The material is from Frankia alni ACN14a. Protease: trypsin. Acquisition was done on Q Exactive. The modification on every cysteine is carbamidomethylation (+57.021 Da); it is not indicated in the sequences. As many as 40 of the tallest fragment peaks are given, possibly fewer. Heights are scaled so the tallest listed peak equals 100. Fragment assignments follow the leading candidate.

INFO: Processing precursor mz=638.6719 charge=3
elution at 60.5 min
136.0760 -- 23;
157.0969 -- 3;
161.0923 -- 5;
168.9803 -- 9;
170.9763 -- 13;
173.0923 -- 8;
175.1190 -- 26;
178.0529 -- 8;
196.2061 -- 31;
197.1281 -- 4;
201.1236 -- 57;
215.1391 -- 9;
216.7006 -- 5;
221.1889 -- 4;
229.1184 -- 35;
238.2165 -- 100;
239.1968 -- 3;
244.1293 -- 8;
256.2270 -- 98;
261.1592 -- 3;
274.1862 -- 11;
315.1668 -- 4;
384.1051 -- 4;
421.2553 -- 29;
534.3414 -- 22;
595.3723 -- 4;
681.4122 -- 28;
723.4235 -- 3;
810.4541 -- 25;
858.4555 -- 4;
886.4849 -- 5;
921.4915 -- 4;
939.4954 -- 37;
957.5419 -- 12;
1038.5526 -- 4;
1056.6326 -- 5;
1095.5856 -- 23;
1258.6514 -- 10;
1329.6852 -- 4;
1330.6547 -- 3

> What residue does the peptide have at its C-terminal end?
R, arginine.

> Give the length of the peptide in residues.
The peptide is 17 residues long.

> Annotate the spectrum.
y1 +R = 175.1190, y2 +V = 274.1862, y3 +F = 421.2553, y4 +L = 534.3414, y5 +F = 681.4122, y6 +E = 810.4541, y7 +E = 939.4954, y8 +V = 1038.5526, y9 +G = 1095.5856, y10 +Y = 1258.6514, y11 +A = 1329.6852, b2 +DL = 229.1184, y7-18 = 921.4915, a2 = 201.1236, internal GV = 157.0969, internal TA = 173.0923, internal LT-18 = 197.1281, internal LT = 215.1391, internal TAA = 244.1293, internal FL = 261.1592, internal TAAA = 315.1668, imm(Y) = 136.0760

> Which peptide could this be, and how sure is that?
DLLTAAAYGVEEFLFVR (0.99)